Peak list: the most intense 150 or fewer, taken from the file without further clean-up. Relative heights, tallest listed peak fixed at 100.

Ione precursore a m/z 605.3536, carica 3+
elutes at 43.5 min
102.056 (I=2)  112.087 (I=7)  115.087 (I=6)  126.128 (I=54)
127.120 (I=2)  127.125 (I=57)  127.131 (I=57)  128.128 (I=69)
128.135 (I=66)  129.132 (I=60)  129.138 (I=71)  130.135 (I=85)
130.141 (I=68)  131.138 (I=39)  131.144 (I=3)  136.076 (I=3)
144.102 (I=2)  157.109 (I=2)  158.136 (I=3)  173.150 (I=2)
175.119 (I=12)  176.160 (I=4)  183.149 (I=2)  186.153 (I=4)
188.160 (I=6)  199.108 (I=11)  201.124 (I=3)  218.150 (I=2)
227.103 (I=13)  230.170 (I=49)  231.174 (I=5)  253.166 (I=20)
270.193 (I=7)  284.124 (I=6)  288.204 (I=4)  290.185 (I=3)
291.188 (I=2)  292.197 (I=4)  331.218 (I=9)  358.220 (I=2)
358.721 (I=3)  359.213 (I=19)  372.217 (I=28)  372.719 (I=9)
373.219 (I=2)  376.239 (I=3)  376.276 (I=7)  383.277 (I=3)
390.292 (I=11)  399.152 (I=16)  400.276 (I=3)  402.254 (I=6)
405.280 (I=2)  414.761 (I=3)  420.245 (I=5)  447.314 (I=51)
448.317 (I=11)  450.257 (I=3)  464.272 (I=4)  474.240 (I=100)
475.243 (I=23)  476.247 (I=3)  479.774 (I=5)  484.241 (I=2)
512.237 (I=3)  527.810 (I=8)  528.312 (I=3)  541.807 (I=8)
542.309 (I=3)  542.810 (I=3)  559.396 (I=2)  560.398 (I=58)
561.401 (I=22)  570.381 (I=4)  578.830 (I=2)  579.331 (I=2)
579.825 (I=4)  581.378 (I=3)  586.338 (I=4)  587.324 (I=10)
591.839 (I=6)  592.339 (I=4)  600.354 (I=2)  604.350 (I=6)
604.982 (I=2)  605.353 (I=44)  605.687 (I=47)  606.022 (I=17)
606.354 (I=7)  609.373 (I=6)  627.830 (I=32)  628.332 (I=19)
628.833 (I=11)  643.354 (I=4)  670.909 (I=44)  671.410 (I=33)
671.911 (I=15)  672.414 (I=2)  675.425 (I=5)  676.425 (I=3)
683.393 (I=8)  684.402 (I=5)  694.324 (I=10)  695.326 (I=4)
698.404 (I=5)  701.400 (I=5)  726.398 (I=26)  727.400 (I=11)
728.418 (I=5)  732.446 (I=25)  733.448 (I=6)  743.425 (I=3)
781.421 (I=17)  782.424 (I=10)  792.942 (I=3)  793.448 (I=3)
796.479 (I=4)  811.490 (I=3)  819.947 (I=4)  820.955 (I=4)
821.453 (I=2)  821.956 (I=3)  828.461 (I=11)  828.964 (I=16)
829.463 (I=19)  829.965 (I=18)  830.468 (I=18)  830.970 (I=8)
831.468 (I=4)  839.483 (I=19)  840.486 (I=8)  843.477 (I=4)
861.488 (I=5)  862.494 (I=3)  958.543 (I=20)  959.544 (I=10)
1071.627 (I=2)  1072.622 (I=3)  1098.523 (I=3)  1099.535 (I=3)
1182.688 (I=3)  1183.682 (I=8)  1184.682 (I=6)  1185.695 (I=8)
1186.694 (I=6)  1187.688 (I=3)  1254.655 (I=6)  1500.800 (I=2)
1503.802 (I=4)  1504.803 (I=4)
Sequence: not identified

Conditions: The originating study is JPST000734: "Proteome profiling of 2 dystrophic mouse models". The material is from Mus musculus. Conditions of this sample: strain: C57BL/6 background; material: tibialis anterior muscle; health: mixed: healthy and Duchenne muscular dystrophy models; time: 80 weeks of age; multiplexed genotypes: wild type, mdx, mdx52 (3 mice each); fraction: IEF fraction 59. Enzymatic digestion was performed using trypsin. Instrument used: Q Exactive. Fragmentation used: HCD.